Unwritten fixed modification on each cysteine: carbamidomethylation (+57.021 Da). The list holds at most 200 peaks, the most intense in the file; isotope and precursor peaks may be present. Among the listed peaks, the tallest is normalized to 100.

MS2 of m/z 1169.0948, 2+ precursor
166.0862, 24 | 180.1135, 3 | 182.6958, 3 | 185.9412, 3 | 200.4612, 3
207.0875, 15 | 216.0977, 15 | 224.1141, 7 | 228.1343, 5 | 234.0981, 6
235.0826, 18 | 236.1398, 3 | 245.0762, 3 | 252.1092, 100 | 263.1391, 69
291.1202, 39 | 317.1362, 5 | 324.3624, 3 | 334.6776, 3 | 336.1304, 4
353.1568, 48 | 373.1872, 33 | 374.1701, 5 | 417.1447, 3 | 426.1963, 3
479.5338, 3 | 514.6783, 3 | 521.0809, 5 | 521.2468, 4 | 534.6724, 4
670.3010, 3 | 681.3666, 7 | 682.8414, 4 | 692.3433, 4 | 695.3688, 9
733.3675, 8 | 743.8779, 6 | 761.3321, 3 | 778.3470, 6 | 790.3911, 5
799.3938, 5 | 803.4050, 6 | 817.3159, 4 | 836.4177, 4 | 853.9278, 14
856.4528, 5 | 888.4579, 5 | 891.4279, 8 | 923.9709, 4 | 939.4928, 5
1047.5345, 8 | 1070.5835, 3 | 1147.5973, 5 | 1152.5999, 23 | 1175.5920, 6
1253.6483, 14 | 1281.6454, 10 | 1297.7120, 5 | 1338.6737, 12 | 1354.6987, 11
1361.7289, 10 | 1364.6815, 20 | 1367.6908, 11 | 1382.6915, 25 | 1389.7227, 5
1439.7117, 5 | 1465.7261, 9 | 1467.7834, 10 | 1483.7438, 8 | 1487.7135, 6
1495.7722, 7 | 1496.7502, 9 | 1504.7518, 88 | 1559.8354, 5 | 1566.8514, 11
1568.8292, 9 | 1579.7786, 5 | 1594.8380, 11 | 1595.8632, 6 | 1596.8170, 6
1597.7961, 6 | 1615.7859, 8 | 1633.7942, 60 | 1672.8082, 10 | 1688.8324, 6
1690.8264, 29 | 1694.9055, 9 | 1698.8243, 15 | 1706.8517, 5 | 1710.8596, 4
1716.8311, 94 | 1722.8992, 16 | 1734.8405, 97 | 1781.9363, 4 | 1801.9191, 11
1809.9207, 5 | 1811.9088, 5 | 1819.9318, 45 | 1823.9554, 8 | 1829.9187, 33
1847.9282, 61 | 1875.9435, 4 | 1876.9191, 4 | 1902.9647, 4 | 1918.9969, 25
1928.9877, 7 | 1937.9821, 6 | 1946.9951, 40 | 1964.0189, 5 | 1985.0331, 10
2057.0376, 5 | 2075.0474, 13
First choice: HNTPAQEIRGATIDETIVQPF
Confidence: very high, 99%
Next best: nothing close
Matched intensity: 64%
Bonds covered: 15 of 20
Protein: Probable pyruvate dehydrogenase E1 component subunit alpha, mitochondrial (pdha-1, P52899)
Location: 364-384
Protein's organism: Caenorhabditis elegans
Measured neutral mass: 2336.175 Da
Identified fragments: 166.0862 y1, 216.0977 internal NT, 224.1141 a2, 228.1343 internal VQ, 234.0981 b2-H2O, 235.0826 b2-NH3, 245.0762 internal DE, 252.1092 b2, 263.1391 y2, 336.1304 b3-NH3, 353.1568 b3, 373.1872 y3-H2O, 374.1701 y3-NH3, 426.1963 internal PAQE, 521.2468 b5, 695.3688 b13 2+, 743.8779 b14-H2O 2+, 778.3470 b7, 891.4279 b8, 1047.5345 b9, 1147.5973 a11, 1175.5920 b11, 1361.7289 a13, 1389.7227 b13, 1487.7135 b14-NH3, 1504.7518 b14, 1559.8354 y14, 1615.7859 b15-H2O, 1633.7942 b15, 1706.8517 a16, 1716.8311 b16-H2O, 1734.8405 b16, 1819.9318 a17, 1829.9187 b17-H2O, 1847.9282 b17, 1918.9969 a18, 1928.9877 b18-H2O, 1946.9951 b18, 1985.0331 y18, 2057.0376 b19-H2O, 2075.0474 b19

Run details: The sample was obtained from Caenorhabditis elegans. The sample: strain: syp-4::ha(ie29); gfp::cosa-1(meIs8); genotype: HA-tagged SYP-4, GFP-tagged COSA-1; material: meiotic nuclei from germline; time: young adult (48 hours after L1); medium: peptone-enriched nematode growth medium with E. coli OP50; treatment: bait: anti-HA antibody (SYP-4::HA); extract: anti-HA immunoprecipitation, in-gel digestion. The protease used was chymotrypsin.